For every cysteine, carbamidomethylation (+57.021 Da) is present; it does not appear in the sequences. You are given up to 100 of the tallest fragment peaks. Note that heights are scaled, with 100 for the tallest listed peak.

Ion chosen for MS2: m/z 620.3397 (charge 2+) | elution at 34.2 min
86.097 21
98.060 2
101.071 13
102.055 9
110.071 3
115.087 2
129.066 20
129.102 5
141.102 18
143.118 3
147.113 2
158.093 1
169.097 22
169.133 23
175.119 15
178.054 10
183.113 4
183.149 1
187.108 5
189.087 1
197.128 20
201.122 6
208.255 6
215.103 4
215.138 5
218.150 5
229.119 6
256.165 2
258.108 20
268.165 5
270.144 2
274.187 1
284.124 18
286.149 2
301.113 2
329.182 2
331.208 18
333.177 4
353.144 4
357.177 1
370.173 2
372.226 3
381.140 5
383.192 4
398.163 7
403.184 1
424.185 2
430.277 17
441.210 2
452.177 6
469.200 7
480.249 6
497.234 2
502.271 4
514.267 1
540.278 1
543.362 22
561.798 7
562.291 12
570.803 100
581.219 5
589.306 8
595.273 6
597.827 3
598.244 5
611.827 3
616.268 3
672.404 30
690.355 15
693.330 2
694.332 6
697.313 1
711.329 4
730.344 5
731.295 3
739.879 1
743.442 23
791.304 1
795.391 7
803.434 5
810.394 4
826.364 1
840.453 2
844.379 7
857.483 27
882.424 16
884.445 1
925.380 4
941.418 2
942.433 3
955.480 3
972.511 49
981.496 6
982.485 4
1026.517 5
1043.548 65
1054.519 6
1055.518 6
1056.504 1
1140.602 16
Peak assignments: y1 = 175.119, y2 = 274.187, y3 = 331.208, y4 = 430.277, y5 = 543.362, y6 = 672.404, y7 = 743.442, y7 2+ = 372.226, y8 = 857.483, y9 = 972.511, y10 = 1043.548, y11 = 1140.602, y11 2+ = 570.803, b2 = 197.128, b3 = 268.165, b4 = 383.192, b5 = 497.234, b7 = 697.313, b8 = 810.394, y1-NH3 = 158.093, y8-NH3 = 840.453, y9-NH3 = 955.480, y10-NH3 = 1026.517, y11-H2O 2+ = 561.798, y11-NH3 2+ = 562.291, a2 = 169.133, precursor-NH3 2+ = 611.827, int PA-CO = 141.102, int PA = 169.097, int VGV = 256.165, int PAD = 284.124, int ADN = 301.113, int PADNA = 469.200, int PADNAE = 598.244, immonium L/I = 86.097, immonium E = 102.055
First choice: VPADNAEIVGVR (confidence 99%)
Elemental formula: C53H90N16O18; Monoisotopic mass: 1238.6619 Da; Error: +2.4 ppm; Matched intensity: 66%; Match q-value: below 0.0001; Organism: Amycolatopsis mediterranei; Observed mass: 1238.665 Da
Likely co-fragmented peptide: IDTNREDPLLTSAQQR (3+), giving b2 = 229.119, y4 = 502.271, y5 = 589.306, y6 = 690.355, y7 = 803.434, b7 = 844.379, b9 = 1054.519

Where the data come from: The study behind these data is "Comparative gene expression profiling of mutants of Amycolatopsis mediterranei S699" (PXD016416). Biological source: Amycolatopsis mediterranei S699. Conditions of this sample: material: cells. The proteins were cleaved with trypsin. Measurements were performed with Q Exactive as the instrument.